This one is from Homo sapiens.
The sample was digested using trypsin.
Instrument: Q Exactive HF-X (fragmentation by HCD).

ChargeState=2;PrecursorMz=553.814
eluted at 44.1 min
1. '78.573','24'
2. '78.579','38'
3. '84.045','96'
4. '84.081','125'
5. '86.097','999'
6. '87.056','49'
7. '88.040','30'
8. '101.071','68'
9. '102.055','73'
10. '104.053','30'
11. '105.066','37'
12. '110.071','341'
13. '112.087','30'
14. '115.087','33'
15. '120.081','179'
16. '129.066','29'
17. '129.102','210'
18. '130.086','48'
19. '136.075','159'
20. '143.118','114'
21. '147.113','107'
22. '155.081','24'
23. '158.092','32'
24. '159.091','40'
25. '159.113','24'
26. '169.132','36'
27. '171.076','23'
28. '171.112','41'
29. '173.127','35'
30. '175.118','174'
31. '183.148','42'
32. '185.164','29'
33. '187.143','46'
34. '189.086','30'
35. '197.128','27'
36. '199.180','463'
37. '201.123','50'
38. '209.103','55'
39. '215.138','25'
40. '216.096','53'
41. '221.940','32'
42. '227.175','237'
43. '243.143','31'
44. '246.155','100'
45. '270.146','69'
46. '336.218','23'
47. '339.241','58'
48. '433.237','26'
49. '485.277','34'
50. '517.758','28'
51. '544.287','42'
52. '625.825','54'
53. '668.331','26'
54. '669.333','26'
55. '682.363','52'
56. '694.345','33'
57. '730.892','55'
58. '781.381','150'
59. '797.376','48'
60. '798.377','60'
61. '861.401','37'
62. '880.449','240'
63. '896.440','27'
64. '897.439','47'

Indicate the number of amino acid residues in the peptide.
10 residues in total.

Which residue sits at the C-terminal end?
That is lysine (K).

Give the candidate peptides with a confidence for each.
LIVSNFSQAK, confident, 99%

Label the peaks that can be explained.
y1 = 147.113, y4 = 433.237, y6 = 694.345, y7 = 781.381, y8 = 880.449, b2 = 227.175, y1-H2O = 129.102, y1-NH3 = 130.086, y2-NH3 = 201.123, a2 = 199.180, SQ internal = 216.096, imm(Q-NH3) = 84.045, imm(K-NH3) = 84.081, imm(L/I) = 86.097, imm(N) = 87.056, imm(Q) = 101.071, imm(F) = 120.081

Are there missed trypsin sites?
No, none.

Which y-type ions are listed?
y1, y4, y6, y7 and y8.

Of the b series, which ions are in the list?
b2.